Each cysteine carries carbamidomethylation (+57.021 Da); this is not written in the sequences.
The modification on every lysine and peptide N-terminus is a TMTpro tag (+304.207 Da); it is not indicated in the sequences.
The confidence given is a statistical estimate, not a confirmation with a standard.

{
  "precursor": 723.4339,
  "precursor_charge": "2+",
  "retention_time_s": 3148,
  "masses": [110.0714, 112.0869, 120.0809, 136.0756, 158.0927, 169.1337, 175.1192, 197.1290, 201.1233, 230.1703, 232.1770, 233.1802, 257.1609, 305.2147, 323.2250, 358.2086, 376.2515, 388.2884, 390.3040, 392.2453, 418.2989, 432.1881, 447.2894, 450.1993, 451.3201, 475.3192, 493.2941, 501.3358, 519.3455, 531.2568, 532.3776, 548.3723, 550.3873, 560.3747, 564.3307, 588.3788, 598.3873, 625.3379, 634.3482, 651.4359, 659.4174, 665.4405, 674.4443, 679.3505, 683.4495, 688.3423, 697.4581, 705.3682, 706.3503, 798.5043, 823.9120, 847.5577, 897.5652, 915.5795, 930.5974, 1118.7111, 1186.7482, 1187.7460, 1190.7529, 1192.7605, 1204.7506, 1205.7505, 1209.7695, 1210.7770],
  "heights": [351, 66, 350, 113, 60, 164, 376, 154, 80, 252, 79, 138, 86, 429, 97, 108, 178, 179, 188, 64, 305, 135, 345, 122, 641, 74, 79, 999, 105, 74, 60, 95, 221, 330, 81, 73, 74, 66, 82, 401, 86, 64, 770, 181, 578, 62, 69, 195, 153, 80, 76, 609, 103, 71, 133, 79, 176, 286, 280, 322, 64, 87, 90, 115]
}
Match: IT(ph)PVTVK
Estimated probability: 0.99
Other possibilities: -
Explained intensity: 40%
Bond coverage: 5 of 6
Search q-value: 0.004
Measured neutral mass: 1444.853 Da
Residues the ladder does not order: P3-V4
Interpreted peaks:
* 305.2147 = tag ion
* 390.3040 = a1
* 418.2989 = b1
* 451.3201 = y1
* 501.3358 = b2-H3PO4
* 532.3776 = y2-H2O
* 550.3873 = y2
* 598.3873 = b3-H3PO4
* 651.4359 = y3
* 674.4443 = precursor-H3PO4++
* 697.4581 = b4-H3PO4
* 798.5043 = b5-H3PO4
* 847.5577 = y5
* 897.5652 = b6-H3PO4
* 930.5974 = y6-H3PO4

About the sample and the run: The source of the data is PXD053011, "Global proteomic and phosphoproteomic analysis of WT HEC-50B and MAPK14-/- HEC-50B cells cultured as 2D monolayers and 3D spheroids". The specimen is from Homo sapiens. Sample details: strain: HEC-50B; material: cells; time: 12 days culture; extract: phosphopeptides (Fe-NTA enrichment); mixed conditions: wild type and MAPK14 knockout, 2D monolayer and 3D spheroid; fraction: 3. The proteins had been digested by trypsin. The measurements used Orbitrap Exploris 480 as the mass spectrometer and HCD for fragmentation.